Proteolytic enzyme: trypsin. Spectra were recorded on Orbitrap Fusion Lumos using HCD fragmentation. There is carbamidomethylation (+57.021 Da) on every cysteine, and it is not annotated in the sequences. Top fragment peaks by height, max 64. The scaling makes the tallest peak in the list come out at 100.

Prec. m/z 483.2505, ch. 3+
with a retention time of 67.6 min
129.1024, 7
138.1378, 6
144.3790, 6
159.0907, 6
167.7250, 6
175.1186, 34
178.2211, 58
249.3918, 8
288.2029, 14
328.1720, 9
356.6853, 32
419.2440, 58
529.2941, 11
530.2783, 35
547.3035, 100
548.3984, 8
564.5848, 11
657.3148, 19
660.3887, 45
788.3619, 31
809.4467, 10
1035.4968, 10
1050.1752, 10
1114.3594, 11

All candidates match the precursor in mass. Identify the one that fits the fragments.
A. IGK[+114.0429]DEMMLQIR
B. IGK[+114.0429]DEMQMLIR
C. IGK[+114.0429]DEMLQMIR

Pick C, IGK[+114.0429]DEMLQMIR.

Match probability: 0.99
Assignments: y1 (175.12); y2 (288.20); y3 (419.24); y4 (547.30); y5 (660.39); y8 (1035.50); b5 (657.31); b6 (788.36); y4-H2O (529.29); y4-NH3 (530.28)